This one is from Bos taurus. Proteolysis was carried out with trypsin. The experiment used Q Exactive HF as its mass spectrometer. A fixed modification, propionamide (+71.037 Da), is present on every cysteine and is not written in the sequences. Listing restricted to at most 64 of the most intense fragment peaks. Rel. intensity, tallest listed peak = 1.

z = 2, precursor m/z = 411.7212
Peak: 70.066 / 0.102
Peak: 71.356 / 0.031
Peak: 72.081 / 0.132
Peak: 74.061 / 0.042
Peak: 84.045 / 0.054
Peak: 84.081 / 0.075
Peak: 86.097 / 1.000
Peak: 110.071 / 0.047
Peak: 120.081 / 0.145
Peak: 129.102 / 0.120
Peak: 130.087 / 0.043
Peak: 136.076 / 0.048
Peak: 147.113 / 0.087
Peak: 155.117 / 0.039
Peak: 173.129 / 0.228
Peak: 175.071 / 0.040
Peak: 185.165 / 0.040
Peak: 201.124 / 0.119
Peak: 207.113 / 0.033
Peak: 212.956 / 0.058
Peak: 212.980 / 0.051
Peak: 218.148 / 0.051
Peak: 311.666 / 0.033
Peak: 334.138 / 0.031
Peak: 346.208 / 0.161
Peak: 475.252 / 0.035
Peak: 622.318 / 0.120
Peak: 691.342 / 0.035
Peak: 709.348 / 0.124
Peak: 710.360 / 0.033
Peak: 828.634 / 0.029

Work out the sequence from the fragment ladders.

The precursor at m/z 411.7212, charge 2+, has a neutral mass of 821.428 Da.

y ions in order from the C-terminus, measured from water plus a proton (19.018):
y1 147.113: +128.095 = K
y2 218.148: +71.035 = A
y ion 346.208: +128.060 = a gap, perhaps Q, or A + G
y ion 475.252: +129.044 = E
y ion 622.318: +147.066 = F
y ion 709.348: +87.030 = S
Final y -> MH+: 113.09 = L/I

Sequence with mass gaps: LSFE{128.060}AK. Mass does not tell L from I, so L stands for either.

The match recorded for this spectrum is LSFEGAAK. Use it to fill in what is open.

GA accounts for the 128.060 gap (calc. 128.059).
Total: 821.428 Da calculated, 821.428 Da from the precursor.

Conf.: very strong
Marked peaks: immonium L/I = 86.10 | a2 = 173.13 | y4 = 346.21 | immonium F = 120.08 | y7 = 709.35 | y6 = 622.32 | y1-H2O = 129.10 | b2 = 201.12 | y1 = 147.11 | immonium K-NH3 = 84.08 | immonium E-H2O = 84.05 | y2 = 218.15 | y1-NH3 = 130.09 | y5 = 475.25 | y7-H2O = 691.34 | y6++ = 311.67 | int(FEG) = 334.14